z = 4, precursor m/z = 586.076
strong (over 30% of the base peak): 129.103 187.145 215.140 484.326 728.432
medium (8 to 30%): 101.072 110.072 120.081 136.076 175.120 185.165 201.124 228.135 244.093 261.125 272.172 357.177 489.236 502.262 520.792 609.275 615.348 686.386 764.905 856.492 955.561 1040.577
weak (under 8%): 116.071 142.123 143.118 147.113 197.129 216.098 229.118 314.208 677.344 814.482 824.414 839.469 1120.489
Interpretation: TINEILKPYIDPEKSDPVIR with an M+1 precursor (very likely)
Mods: none | Molecular formula: C106H174N26O33 | Explained intensity: 55% | Protein: Box C/D snoRNA protein 1 (ZNHIT6, Q9NWK9) | Location: 369-388 | Protein's organism: Homo sapiens
Ion assignments: {"175.120": "y1", "484.326": "y4", "686.386": "y6", "814.482": "y7", "1040.577": "y9", "520.792": "y9^2+", "764.905": "y13^2+", "215.140": "b2", "197.129": "b2-H2O", "187.145": "a2", "201.124": "internal ID-CO", "216.098": "internal NE-CO", "228.135": "internal IN", "229.118": "internal ID", "244.093": "internal NE", "261.125": "internal PY", "357.177": "internal INE", "489.236": "internal PYID", "136.076": "imm(Y)"}

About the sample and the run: Sample species: Homo sapiens. The peptides come from proteins digested with trypsin. The spectra were recorded with HCD fragmentation.